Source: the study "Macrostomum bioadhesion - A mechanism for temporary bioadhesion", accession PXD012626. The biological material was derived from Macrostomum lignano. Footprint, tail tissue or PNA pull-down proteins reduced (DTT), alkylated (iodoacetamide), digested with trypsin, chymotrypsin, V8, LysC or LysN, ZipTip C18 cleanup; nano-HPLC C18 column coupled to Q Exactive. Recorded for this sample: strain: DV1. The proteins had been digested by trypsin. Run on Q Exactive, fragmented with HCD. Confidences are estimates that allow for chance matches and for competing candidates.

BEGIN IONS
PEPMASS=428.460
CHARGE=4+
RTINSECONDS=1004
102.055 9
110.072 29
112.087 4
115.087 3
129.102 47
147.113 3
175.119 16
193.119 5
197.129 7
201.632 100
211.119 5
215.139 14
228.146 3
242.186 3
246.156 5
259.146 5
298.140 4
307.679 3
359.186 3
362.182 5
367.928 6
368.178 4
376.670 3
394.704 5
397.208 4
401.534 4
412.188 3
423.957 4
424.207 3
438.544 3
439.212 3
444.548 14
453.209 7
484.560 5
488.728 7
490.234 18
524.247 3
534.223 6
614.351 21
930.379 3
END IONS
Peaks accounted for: 201.632 y3^2 | 110.072 imm H | 490.234 y12^3 | 175.119 y1 | 215.139 a2 | 444.548 y11^3 | 102.055 a1 | 453.209 b7-18^2 | 488.728 b8-18^2 | 367.928 y12^4 | 362.182 b3-18 | 259.146 y4^2 | 394.704 y7^2 | 193.119 y3-17^2 | 401.534 y10^3 | 112.087 imm R-17 | 368.178 y12^4 isotope | 423.957 precursor-18^4 | 424.207 precursor-17^4 | 524.247 b9-18^2 | 228.146 internal-AR | 359.186 y6^2
Possible sequences:
1. ELHEREEAAEDARR, probability 0.99
Modifications: none; Formula: C68H111N25O27; Explained intensity: 67%; Order not fixed by the main ion series: E1-L2, R5-E7, A9-E10, A12-R13